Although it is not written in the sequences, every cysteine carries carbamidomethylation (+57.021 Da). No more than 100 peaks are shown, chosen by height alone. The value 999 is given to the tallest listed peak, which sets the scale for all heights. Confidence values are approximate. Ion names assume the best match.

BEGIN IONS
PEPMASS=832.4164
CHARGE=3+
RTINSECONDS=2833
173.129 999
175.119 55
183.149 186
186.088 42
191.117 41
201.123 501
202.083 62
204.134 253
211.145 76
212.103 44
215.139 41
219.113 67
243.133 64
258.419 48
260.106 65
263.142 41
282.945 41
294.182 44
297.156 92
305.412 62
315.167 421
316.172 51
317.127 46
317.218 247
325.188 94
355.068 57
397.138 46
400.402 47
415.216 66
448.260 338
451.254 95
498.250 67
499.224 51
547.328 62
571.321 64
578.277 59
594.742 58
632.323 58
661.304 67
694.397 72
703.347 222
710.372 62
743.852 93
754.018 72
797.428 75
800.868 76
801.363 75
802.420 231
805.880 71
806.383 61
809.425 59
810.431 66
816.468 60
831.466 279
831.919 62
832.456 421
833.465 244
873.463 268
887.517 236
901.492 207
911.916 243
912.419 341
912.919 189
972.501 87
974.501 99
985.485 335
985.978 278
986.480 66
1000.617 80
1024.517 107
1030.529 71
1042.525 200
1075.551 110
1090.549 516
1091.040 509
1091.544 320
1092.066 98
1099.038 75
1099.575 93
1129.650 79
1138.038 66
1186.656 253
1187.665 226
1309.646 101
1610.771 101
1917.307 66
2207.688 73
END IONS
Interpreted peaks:
y2 204.134
y3 317.218
y4 448.260
y5 547.328
y6 694.397
y7 809.425
y9 1024.517
y12 1309.646
y18²⁺ 985.485
y20²⁺ 1090.549
b2 201.123
b3 315.167
b3-H2O 297.156
a2 173.129
int PL-CO 183.149
int PL 211.145
int NP 212.103
int INP 325.188
int PLGGFV 571.321
b3 iso1 316.172
y7 iso1 810.431
Putative peptide: SINPLGGFVHYGEVTNDFVMLKG picked at isotope +1
Probability: 0.90
Alternative assignments: none
Modifications: none; Chemical formula: C114H172N28O33S; Theoretical neutral mass: 2493.2362 Da; Explained intensity: 37%; Bond coverage: 11 of 22; Protein's organism: Homo sapiens; Stretches of unproven order: S1-I2, P4-L5, G6-Y11, G12-V14, T15-N16, K22-G23

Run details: Species of origin: Homo sapiens. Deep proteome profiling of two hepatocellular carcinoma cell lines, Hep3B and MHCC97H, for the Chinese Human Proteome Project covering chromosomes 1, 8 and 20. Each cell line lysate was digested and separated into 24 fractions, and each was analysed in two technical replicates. Experimental condition: run type: fraction series; strain: Hep3B; material: cells; health: hepatocellular carcinoma; method: Q Exactive, data-dependent LC-MS/MS; fraction: fraction 13. Ion dissociation was performed by HCD.